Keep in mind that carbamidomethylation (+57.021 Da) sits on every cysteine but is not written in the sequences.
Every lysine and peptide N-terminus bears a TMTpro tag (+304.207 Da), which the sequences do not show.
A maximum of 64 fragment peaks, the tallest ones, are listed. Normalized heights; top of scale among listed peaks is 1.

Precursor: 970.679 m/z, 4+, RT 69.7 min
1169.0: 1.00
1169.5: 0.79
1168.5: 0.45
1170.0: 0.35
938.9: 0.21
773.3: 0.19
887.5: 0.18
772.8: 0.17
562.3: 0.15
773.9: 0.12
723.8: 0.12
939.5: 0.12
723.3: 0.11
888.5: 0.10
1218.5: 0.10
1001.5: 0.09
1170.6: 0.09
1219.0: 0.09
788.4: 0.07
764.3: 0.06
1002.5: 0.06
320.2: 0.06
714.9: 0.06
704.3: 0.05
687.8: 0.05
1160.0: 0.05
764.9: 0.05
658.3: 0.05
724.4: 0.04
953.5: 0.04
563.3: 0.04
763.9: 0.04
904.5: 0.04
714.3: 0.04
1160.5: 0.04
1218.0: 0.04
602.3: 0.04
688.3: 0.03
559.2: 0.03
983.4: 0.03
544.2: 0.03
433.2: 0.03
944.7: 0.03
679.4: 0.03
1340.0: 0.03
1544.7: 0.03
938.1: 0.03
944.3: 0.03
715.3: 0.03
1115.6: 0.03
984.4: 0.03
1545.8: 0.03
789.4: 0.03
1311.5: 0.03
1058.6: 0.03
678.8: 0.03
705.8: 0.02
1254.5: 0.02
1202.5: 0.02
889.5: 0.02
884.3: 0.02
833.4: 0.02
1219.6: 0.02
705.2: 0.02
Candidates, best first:
* QEPEVNGGSGDAVPSGNEVSENMEEEAENQAESR 90%
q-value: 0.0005; Observed mass: 3878.687 Da; Order not shown by the fragments: P3-E4, G10-A12, P14-E26, N29-R34
Marked peaks: b1 (433.2), b2-H2O (544.2), b2 (562.3), b2 13C (563.3), y6 (704.3), y6 13C (705.2), b12^2+ (723.8), b13^2+ (773.3), b4 (788.4), b4 13C (789.4), y7 (833.4), b5 (887.5), b5 13C (888.5), y8 (904.5), b6-H2O (983.4), b6 (1001.5), b6 13C (1002.5), b7 (1058.6), b8 (1115.6), y21^2+ (1169.0), b9 (1202.5), y22^2+ (1218.5), b13 (1544.7), b13 13C (1545.8)

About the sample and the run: The sample was obtained from Homo sapiens. Experimental condition: strain: Ramos; material: cells; extract: streptavidin enrichment of probe-labelled proteins (protein-directed ABPP); method: TMT multiplex, MS3, Orbitrap; multiplexed conditions: DMSO or competitors FWG-1A, FWG-1B, FWG-2A, FWG-2B (50 µM, 3 h) followed by alkyne probes FWG-3A, FWG-3B, FWG-4A, FWG-4B (10 µM, 1 h); fraction: 01. Proteolysis was carried out with trypsin. Fragmentation technique: CID. Expect fragment mass errors of up to 0.5 m/z.